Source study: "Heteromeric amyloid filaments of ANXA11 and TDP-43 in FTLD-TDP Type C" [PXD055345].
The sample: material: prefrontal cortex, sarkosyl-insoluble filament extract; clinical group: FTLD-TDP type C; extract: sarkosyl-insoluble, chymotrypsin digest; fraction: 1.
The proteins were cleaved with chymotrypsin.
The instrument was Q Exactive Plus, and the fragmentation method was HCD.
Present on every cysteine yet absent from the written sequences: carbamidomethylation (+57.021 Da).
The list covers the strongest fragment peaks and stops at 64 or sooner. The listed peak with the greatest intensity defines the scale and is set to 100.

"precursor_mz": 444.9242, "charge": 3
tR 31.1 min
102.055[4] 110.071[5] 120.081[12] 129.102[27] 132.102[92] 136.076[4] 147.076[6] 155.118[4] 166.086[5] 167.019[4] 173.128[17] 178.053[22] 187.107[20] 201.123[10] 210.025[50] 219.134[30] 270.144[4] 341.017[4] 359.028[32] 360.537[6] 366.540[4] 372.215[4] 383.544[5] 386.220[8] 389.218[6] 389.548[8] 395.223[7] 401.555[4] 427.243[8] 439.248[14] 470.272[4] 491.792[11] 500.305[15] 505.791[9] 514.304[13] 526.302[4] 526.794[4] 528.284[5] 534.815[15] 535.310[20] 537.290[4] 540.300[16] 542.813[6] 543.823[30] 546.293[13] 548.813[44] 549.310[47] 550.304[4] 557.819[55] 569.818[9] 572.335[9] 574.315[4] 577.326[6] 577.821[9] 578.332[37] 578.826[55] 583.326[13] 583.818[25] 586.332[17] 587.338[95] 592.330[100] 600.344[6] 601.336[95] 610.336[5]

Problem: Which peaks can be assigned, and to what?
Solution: 132.102 is y1 +L; 219.134 is y2 +S; 546.293 is y10^2; 600.344 is b5; 514.304 is b9^2; 557.819 is b10^2 +S; 601.336 is b11^2 +S; 201.123 is y2-H2O; 537.290 is y10-H2O^2; 470.272 is b8-NH3^2; 505.791 is b9-NH3^2; 548.813 is b10-H2O^2; 549.310 is b10-NH3^2; 592.330 is b11-H2O^2; 439.248 is parent-NH3^3

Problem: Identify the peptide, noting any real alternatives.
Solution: KISRDRLSASSL (prob. 99%)

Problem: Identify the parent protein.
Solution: Heterogeneous nuclear ribonucleoprotein U (HNRNPU, Q00839), residues 300 to 311.

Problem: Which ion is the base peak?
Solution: The peak at m/z 592.330 comes from b11-H2O^2, that is, the first 11 residues (KISRDRLSASS), charge 2+ after loss of water.

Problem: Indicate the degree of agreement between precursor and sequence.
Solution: By calculation the m/z is 444.9246, which means an error of -1.0 ppm.

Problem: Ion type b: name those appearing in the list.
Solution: b5, b9, b10 and b11.